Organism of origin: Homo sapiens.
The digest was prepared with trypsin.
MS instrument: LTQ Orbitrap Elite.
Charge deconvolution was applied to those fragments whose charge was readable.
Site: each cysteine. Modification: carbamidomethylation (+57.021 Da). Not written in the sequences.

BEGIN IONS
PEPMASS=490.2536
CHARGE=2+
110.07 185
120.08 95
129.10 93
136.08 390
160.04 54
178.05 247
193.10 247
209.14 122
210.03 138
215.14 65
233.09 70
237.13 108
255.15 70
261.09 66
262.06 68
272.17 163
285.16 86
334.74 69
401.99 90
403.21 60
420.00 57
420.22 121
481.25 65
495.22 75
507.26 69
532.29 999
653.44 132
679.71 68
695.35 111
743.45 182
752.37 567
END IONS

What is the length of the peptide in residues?
The peptide has 9 residues.

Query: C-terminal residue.
Arginine [R].

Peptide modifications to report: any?
The answer is no.

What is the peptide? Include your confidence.
GGIGYPYPR
Confidence in the match: firm, 99%

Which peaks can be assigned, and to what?
272.17 (y2), 532.29 (y4), 695.35 (y5), 752.37 (y6), 285.16 (b4), 255.15 (y2-NH3), 481.25 (precursor-H2O(2+)), 136.08 (immonium Y)